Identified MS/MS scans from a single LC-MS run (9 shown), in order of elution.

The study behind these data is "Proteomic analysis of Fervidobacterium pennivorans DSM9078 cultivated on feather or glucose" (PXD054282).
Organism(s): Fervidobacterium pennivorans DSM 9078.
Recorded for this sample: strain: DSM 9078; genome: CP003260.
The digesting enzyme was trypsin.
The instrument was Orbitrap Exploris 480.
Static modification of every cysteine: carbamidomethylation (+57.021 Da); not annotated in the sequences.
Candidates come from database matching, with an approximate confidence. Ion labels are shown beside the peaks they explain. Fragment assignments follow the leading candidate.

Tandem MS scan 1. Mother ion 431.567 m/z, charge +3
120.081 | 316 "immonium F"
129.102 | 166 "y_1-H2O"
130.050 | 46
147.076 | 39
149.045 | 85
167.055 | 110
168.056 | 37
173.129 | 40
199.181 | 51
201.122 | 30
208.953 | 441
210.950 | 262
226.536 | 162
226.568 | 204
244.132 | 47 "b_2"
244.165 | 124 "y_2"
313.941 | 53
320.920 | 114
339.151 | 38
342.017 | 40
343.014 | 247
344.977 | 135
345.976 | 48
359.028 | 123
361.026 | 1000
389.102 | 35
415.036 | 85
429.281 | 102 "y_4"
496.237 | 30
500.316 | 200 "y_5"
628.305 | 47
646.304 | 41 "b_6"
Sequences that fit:
* DKSIDSFAGKPK (good, 90%)

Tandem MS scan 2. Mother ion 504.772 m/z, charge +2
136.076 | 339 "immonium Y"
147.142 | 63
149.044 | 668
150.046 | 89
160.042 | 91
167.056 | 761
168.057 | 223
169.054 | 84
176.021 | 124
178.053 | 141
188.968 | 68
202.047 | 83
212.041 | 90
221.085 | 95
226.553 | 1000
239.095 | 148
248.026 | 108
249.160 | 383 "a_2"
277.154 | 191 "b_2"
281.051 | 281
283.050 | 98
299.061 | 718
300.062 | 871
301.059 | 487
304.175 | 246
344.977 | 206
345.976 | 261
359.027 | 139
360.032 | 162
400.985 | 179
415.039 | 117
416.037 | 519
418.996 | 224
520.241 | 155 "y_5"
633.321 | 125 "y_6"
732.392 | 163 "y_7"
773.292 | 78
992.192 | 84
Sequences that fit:
* LYVIDSNGK (good, 90%)

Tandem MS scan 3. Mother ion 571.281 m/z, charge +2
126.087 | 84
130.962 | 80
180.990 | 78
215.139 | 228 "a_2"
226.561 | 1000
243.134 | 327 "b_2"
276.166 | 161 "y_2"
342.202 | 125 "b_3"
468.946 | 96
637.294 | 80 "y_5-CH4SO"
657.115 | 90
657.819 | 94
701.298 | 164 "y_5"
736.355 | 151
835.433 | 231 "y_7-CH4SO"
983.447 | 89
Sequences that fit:
* IEVVYM[Oxidation]DTR (firm, 99%)

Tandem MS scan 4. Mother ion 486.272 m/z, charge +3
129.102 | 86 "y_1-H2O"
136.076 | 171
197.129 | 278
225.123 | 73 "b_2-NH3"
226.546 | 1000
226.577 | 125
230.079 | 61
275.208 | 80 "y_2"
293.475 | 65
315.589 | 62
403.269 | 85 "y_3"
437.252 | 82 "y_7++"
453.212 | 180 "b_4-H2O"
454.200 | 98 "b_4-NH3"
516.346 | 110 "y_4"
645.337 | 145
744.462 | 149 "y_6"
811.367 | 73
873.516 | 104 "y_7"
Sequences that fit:
* QLNDIEDLIQKK (good, 90%)

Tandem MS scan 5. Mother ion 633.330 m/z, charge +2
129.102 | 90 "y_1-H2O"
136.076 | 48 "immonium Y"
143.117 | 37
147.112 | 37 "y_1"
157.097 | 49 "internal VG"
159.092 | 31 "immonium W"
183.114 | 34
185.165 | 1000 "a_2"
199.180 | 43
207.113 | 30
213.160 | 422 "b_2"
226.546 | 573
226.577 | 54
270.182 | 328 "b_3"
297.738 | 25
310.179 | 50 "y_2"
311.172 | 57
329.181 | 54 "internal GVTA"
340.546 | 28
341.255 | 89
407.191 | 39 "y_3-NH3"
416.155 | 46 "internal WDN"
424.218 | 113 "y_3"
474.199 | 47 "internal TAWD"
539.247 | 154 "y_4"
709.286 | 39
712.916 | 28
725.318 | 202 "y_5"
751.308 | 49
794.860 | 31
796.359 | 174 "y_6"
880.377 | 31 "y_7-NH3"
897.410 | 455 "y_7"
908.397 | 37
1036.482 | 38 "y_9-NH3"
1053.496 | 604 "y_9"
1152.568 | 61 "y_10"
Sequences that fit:
* IVGVTAWDNYK (firm, 99%)

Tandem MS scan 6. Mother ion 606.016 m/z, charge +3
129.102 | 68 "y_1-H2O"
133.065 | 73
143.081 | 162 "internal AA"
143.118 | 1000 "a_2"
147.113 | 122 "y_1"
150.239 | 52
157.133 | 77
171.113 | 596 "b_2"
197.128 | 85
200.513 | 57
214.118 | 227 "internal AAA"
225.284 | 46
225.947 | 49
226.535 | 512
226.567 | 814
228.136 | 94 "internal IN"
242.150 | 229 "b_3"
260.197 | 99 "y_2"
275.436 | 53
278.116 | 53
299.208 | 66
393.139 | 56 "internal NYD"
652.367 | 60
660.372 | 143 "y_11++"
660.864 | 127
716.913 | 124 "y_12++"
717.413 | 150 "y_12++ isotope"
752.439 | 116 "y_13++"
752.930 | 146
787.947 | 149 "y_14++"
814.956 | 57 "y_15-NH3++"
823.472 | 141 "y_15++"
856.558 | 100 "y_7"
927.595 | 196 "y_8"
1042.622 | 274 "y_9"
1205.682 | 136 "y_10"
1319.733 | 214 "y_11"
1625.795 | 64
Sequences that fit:
* AVAAAINYDALIRDVLK (firm, 99%)

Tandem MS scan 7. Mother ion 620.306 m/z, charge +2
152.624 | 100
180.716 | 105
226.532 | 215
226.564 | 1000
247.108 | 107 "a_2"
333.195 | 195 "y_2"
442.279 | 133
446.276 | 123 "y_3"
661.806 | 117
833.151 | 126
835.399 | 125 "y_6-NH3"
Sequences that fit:
* [Gln->pyro-Glu]-QYINYELWK (good, 90%)

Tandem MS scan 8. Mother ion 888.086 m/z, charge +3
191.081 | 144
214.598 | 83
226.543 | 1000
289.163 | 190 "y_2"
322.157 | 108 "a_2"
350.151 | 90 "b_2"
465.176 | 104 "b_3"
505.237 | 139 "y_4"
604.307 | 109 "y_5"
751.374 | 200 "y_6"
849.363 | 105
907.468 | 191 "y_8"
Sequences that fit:
* YWDYDQNVLITNTEGVFVTDNR (good, 90%)

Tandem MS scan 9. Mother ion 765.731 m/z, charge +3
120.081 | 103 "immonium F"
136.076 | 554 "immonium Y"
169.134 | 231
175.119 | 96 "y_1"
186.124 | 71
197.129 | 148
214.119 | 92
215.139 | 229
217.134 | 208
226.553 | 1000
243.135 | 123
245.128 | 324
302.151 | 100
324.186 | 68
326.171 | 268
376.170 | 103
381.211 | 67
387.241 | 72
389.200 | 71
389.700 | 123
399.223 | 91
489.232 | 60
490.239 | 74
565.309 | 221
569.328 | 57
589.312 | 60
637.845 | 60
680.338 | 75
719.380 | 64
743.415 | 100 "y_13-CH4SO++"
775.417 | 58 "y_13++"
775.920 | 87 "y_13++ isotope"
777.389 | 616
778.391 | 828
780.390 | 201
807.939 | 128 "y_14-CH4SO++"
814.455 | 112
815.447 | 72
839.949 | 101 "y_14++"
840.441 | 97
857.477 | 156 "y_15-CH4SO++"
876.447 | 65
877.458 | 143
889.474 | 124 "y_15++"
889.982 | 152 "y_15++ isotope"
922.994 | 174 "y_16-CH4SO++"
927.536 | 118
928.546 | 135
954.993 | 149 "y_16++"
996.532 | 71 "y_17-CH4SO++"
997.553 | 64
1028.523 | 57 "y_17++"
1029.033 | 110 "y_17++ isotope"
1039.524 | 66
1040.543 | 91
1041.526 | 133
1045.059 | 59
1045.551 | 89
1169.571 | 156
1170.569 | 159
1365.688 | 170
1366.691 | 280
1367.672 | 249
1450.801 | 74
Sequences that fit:
* AAPFMVELYGM[Oxidation]FINAVPRPR (good, 90%)